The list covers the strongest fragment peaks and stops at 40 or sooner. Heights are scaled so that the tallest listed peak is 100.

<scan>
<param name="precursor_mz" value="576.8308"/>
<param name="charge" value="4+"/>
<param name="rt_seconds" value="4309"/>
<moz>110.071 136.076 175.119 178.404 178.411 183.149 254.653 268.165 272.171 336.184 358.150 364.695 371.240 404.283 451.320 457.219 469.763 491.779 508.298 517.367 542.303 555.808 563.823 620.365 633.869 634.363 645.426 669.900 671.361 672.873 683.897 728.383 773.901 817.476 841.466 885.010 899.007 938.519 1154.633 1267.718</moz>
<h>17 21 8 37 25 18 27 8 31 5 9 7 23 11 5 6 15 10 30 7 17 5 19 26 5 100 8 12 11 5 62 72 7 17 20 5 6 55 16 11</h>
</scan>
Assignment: [TMTpro]-VLQLSDTAIVPIGYHVPR and a sodium ion in place of a proton (+21.982 Da), position not fixed by the fragments, highly likely, 90%
Assignments: 175.119: y1; 272.171: y2; 371.240: y3; 508.298: y4; 254.653: y4²⁺; 671.361: y5; 336.184: y5²⁺; 728.383: y6; 364.695: y6²⁺; 841.466: y7; 938.519: y8; 469.763: y8²⁺; 773.901: y14²⁺; 404.283: b1; 517.367: b2; 645.426: b3; 1154.633: b8; 1267.718: b9; 268.165: internal PIG; 358.150: internal GYH; 457.219: internal GYHV; 110.071: Imm-H; 136.076: Imm-Y

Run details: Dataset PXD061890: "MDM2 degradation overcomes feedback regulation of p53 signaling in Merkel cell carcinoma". The sample comes from Homo sapiens. The digest was prepared with trypsin. Instrument = Orbitrap Fusion Lumos; fragmentation = HCD.